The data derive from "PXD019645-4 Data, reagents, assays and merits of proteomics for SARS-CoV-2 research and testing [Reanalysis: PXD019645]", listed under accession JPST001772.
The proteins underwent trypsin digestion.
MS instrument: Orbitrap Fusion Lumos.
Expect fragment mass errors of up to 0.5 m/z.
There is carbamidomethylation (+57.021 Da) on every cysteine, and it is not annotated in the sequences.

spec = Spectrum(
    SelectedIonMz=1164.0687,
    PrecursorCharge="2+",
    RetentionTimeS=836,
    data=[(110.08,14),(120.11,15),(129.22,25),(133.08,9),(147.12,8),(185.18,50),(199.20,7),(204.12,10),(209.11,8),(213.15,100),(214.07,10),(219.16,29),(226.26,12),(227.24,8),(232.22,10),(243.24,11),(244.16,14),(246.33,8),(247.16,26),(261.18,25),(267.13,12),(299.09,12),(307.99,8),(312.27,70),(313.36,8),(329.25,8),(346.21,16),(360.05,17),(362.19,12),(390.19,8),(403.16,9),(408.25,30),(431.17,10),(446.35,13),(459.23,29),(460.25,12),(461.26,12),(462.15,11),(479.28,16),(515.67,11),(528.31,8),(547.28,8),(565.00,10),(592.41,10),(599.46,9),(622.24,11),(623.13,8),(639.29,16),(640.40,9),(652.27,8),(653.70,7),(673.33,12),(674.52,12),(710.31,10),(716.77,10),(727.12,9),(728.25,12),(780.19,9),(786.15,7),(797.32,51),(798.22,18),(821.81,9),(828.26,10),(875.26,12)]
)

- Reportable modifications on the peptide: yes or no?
  No.

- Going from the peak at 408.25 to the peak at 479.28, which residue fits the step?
  gap=71.03; residue=alanine (A); residue mass=71.04

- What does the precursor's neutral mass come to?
  Applying (m/z − 1.00728) × 2 yields 2326.123 Da.

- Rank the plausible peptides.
  - IVVFVDMGHSAFQVSACAFNK, 99%

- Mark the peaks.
  b2 at 213.15, b3 at 312.27, y7 at 797.32, a2 at 185.18, y3 at 408.25, b4 at 459.23, y2 at 261.18, y7 M+1 at 798.22, y5 at 639.29, y4 at 479.28, imm(F) at 120.11, imm(H) at 110.08, y2-NH3 at 244.16, y4-H2O at 461.26, b4 M+1 at 460.25, b6 at 673.33, y6 at 710.31, y3-H2O at 390.19, y1 at 147.12

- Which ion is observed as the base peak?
  m/z 213.15 is identified as b2, representing the first 2 residues (IV), charge 1+.

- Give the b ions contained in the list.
  b2, b3, b4 and b6.

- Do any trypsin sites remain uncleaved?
  No site was missed.

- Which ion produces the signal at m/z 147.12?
  That's y1 at m/z 147.12, in other words the last residue (K), charge 1+.